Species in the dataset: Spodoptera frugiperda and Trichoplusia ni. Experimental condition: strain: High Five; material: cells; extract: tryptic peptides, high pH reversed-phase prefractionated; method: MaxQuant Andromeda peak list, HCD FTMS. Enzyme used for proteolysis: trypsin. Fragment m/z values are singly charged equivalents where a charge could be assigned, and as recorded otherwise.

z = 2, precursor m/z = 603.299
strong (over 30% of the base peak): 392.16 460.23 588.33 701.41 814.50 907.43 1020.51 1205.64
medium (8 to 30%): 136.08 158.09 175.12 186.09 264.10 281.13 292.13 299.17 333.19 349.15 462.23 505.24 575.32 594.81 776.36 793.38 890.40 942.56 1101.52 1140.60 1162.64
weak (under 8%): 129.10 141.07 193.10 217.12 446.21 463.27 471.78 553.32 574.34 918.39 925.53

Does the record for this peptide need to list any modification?
Yes, this peptide carries dioxidation on W5.

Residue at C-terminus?
R, arginine.

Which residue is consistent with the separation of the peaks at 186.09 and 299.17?
The residue matching the gap of 113.08 is leucine or isoleucine (L/I), residue mass 113.08.

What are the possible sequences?
NALNW[+31.9898]LESAR (90%)

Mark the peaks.
y7 907.43 | y8 1020.51 | a2 158.09 | y6 793.38 | b2 186.09 | y4 462.23 | y5 575.32 | y6-NH3 776.36 | y3 333.19 | b3 299.17 | y1 175.12 | y7-NH3 890.40 | int. LNW[+31.9898] 446.21